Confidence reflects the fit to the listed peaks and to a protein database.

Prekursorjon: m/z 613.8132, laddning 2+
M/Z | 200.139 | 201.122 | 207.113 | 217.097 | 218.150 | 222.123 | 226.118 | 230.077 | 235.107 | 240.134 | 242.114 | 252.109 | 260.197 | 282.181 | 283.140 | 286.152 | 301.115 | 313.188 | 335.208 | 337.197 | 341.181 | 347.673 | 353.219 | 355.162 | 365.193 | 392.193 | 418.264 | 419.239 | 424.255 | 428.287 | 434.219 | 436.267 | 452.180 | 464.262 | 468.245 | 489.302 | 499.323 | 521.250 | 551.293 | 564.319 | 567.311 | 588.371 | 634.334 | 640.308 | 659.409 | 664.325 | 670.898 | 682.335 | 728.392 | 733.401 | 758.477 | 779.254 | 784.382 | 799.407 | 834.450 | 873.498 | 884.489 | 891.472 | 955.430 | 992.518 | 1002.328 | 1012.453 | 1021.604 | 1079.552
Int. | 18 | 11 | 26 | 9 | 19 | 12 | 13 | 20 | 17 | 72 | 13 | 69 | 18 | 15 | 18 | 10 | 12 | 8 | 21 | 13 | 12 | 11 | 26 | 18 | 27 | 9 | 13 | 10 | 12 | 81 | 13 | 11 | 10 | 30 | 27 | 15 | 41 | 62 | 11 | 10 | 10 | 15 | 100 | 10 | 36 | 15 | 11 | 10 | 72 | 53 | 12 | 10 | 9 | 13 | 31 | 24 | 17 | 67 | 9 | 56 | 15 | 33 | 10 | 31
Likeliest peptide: FSTGTVLSMQR (secure, 99%)
Mods: none
Formula: C52H87N15O17S
Error: -0.5 ppm
Backbone bonds with an ion: 8 of 10
Organism: Chlorobaculum tepidum
Neutral mass: 1225.612 Da
Fragment matches: 434.219 y3, 521.250 y4, 634.334 y5, 733.401 y6, 834.450 y7, 891.472 y8, 992.518 y9, 1079.552 y10, 235.107 b2, 286.152 y2-17, 217.097 b2-18, 207.113 a2
Probably co-isolated: GGHIVSMTGDGVNDAPALK (3+), giving 252.109 b3, 260.197 y2, 365.193 b4, 428.287 y4, 464.262 b5, 499.323 y5, 551.293 b6, 682.335 b7, 728.392 y7, 884.489 y9, 955.430 b10, 1012.453 b11

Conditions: Taxonomy: Chlorobaculum tepidum TLS. Sample details: material: whole cell lysate; time: 20 hours post incubation. Proteins were cut into peptides with trypsin. Ion dissociation was performed by HCD.